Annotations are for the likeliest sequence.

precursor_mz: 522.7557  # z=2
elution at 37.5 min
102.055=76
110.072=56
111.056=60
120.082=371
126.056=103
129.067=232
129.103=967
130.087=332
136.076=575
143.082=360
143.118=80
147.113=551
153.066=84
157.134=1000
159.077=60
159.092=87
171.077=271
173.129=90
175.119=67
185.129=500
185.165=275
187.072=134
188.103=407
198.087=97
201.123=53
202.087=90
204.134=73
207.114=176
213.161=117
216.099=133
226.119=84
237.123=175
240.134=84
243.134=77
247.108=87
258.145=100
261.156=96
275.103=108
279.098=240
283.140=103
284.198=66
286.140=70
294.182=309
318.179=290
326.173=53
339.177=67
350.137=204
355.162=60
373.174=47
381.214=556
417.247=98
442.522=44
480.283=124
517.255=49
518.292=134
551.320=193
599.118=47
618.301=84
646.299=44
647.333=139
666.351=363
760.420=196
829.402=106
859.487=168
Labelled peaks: 129.10 y1-H2O | 136.08 imm. Y | 381.21 y3 | 147.11 y1 | 188.10 a2 | 120.08 imm. F | 666.35 y6 | 130.09 y1-NH3 | 294.18 y2 | 350.14 int(YDA) | 551.32 y5 | 216.10 b2 | 480.28 y4 | 258.15 int(AVS) | 198.09 b2-H2O | 240.13 int(AVS-H2O) | 286.14 int(DAV) | 373.17 int(DAVS)
Peptide: NTYDAVSFK, confident, 99%
Modified residues: none; Theoretical neutral mass: 1043.4924 Da; Precursor error: +4.3 ppm; Intensity explained: 45%; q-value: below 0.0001; From protein: Pentapeptide repeat family protein (FUT82_07005, A0A0B7H1J5); Neutral mass: 1043.497 Da; Order not fixed by the main ion series: N1-T2
Probably mixed in: AIVLETVGNK/2 at m/z 522.31, with 185.13 b2 | 261.16 y2 | 284.20 b3 | 318.18 y3 | 417.25 y4 | 518.29 y5 | 647.33 y6 | 760.42 y7 | 859.49 y8

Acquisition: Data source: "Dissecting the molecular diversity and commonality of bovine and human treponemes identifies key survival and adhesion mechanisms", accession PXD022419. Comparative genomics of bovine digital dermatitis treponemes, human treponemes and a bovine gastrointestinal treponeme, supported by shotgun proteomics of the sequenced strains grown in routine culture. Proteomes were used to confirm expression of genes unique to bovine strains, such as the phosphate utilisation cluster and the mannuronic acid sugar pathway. The sample: material: cell pellet. Digestion: trypsin. For these measurements the instrument was Q Exactive.